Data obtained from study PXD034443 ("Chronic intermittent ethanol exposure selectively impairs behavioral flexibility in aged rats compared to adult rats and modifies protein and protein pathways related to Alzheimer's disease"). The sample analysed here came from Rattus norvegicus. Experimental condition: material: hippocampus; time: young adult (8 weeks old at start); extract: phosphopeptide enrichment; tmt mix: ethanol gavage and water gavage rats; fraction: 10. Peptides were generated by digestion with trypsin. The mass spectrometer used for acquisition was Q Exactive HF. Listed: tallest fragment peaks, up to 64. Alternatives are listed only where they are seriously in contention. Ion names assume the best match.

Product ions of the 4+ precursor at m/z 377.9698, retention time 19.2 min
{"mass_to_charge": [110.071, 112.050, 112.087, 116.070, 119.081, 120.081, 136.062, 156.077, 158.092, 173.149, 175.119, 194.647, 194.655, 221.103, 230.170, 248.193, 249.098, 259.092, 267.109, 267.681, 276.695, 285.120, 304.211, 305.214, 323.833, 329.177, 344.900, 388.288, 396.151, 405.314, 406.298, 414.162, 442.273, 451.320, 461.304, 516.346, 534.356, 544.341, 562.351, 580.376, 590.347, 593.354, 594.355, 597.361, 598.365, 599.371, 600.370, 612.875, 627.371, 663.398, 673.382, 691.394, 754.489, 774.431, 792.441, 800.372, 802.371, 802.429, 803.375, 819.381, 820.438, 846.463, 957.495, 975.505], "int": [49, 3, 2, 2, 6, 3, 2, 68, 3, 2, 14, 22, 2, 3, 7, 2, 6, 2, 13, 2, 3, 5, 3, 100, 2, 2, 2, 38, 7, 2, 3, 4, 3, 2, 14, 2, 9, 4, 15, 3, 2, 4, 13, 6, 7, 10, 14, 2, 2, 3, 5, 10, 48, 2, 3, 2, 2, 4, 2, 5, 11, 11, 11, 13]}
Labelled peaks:
156.077 → y1 +H
285.120 → y2 +E
414.162 → y3 +E
846.463 → y4 +K[TMTpro]
975.505 → y5 +E
534.356 → b2 +TK[TMTpro]
267.681 → b2(2+)
663.398 → b3 +E
612.875 → b5(2+) +K[TMTpro]E
267.109 → y2-H2O
396.151 → y3-H2O
957.495 → y5-H2O
516.346 → b2-H2O
673.382 → internal EK[TMTpro]E-H2O
691.394 → internal EK[TMTpro]E
820.438 → internal EK[TMTpro]EE
110.071 → H immonium
305.214 → intact tag
Best hit: TK[TMTpro]EK[TMTpro]EEH
P(correct): 99%
Formula: C53[13C]14H111N13[15N]4O21
Calculated mass: 1507.8492 Da
Explained intensity: 52%
Cleavages seen: 5 of 6
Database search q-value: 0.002
Protein match: NAD-dependent protein deacetylase sirtuin-2 (Sirt2, Q5RJQ4)
Position in protein: 344-350
Neutral mass: 1507.850 Da
Order not shown by the fragments: T1-K2